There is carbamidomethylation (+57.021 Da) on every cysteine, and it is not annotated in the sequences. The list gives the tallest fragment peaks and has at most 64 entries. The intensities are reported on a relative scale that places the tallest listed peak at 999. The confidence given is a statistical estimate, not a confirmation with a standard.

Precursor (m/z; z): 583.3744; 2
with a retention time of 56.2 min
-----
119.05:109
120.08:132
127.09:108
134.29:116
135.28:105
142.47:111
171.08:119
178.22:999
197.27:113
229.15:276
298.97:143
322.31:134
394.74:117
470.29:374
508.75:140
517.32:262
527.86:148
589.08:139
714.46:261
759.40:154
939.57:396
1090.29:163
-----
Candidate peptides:
1) LIPQALK(gg)IR | very likely
PTMs: a diglycine remnant of ubiquitin on K7 | Monoisotopic mass: 1164.7343 Da | Error: -0.0 ppm | Explained intensity: 22% | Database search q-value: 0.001 | Observed mass: 1164.734 Da
Peak labels: y5+ 714.46 | y7+ 939.57 | y7++ 470.29

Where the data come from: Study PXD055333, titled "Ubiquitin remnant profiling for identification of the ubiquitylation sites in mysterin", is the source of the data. Organism: Homo sapiens. Sample details: strain: HEK293T; material: cells; genotype: mysterin RING finger mutant (H4014N) overexpression; extract: K-ε-GG ubiquitin remnant peptide enrichment. Protein digestion was performed with trypsin. Instrument: Orbitrap Fusion Lumos; fragmentation: HCD.